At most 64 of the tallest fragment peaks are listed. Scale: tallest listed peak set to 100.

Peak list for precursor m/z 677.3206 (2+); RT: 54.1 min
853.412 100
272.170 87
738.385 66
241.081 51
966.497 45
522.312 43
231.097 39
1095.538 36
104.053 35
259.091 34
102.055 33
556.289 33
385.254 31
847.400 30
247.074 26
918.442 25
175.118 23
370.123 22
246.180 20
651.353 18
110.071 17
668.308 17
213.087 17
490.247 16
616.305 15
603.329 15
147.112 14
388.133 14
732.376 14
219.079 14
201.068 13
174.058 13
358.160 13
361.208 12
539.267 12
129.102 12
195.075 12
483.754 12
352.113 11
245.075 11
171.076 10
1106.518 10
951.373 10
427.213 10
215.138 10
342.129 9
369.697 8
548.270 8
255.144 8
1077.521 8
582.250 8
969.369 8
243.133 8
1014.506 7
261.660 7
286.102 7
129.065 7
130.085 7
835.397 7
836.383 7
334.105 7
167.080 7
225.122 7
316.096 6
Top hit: EEELDSEHLPR
Match confidence: 99%
Modifications: none
Formula: C56H88N16O23
Precursor mass error: +4.3 ppm
Cleavages seen: 9 of 10
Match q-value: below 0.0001
Measured neutral mass: 1352.627 Da
Assigned peaks: a1 at 102.06; imm. H at 110.07; y1 at 175.12; int. EL-CO at 215.14; int. EL-H2O at 225.12; a2 at 231.10; b2-H2O at 241.08; int. EL at 243.13; y2-NH3 at 255.14; b2 at 259.09; y2 at 272.17; int. ELD at 358.16; y6(2+) at 369.70; b3-H2O at 370.12; y3 at 385.25; b3 at 388.13; y7(2+) at 427.21; y8(2+) at 483.75; y4 at 522.31; y9-H2O(2+) at 539.27; y9(2+) at 548.27; y5 at 651.35; precursor-H2O(2+) at 668.31; y6 at 738.39; y7-H2O at 835.40; y7-NH3 at 836.38; y7 at 853.41; b8-H2O at 951.37; y8 at 966.50; b8 at 969.37; y9-H2O at 1077.52; y9 at 1095.54

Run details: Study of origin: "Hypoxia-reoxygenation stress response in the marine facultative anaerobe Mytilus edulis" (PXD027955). The analysed material came from Mytilus edulis. Conditions of this sample: material: digestive gland mitochondria; extract: phosphoprotein enrichment; treatment: hypoxia-reoxygenation (10 min anoxia, 15 min reoxygenation). Proteins were digested with trypsin. For these measurements the instrument was Q Exactive.